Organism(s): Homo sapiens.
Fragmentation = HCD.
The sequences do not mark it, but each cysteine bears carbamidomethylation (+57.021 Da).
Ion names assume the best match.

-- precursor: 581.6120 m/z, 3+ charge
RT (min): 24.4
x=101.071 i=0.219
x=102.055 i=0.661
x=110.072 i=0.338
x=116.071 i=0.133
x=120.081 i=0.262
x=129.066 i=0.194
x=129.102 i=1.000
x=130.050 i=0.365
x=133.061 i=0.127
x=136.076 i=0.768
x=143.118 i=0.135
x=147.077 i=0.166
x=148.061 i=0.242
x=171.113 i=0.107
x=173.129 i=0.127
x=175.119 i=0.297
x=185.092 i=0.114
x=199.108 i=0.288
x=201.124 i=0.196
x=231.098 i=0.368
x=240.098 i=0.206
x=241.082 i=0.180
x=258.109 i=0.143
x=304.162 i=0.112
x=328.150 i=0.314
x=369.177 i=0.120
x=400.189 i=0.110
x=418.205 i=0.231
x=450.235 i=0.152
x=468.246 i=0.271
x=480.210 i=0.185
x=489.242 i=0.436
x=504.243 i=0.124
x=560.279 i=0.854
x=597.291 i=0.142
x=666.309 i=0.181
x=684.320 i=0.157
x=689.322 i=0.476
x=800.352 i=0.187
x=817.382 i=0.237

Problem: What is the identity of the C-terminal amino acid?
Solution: Arginine, symbol R.

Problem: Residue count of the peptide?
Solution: 15 amino acid residues.

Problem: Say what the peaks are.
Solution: 101.071 (imm Q), 102.055 (imm E), 175.119 (y1), 185.092 (b3++), 241.082 (b2), 304.162 (y2), 369.177 (b3), 418.205 (y3), 450.235 (b4-H2O), 468.246 (b4), 489.242 (y4), 560.279 (y5), 597.291 (b5), 666.309 (b6-H2O), 684.320 (b6), 689.322 (y6), 800.352 (y7-NH3), 817.382 (y7)

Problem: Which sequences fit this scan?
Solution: (pyro)-QEKVESLEQEAANER [0.99]

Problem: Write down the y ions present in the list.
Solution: y1, y2, y3, y4, y5, y6 and y7.

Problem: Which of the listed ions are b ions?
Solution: b2, b3, b4, b5 and b6.